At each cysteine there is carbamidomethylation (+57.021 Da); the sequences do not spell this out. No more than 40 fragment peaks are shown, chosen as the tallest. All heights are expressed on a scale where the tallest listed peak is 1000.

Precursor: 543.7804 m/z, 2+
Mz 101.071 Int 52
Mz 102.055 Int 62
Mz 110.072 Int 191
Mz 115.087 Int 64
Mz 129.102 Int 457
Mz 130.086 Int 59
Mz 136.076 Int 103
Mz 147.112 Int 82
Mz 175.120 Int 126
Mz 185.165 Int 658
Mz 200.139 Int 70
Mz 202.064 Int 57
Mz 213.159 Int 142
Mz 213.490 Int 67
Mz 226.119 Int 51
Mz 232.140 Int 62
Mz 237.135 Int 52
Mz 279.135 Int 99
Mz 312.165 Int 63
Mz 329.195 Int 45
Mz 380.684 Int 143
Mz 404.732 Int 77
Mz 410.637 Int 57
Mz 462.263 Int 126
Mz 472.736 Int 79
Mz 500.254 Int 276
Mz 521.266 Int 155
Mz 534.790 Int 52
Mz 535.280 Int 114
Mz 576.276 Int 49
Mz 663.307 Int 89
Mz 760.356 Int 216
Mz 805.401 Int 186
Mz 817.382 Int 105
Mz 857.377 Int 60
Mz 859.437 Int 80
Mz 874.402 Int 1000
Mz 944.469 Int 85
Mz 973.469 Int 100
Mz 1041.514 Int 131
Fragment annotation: 175.120 (y1) | 232.140 (y2) | 576.276 (y5) | 663.307 (y6) | 760.356 (y7) | 380.684 (y7 2+) | 817.382 (y8) | 874.402 (y9) | 973.469 (y10) | 213.159 (b2) | 857.377 (y9-NH3) | 185.165 (a2) | 102.055 (E immonium)
Likeliest peptide: LVGGPSTNEGR
Chance of being right: 99%
Not ruled out: none
Elemental formula: C44H75N15O17
Intensity explained: 49%
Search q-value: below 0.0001
Observed mass: 1085.546 Da
Residues the ladder does not order: T7-E9

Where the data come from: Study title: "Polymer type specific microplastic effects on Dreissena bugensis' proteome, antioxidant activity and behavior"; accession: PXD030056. Sample source (organism): Dreissena rostriformis bugensis. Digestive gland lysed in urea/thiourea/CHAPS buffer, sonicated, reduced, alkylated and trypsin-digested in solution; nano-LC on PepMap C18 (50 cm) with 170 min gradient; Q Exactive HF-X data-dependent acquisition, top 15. Recorded for this sample: material: digestive gland. Proteins were cut into peptides with trypsin. Instrument | Q Exactive HF-X.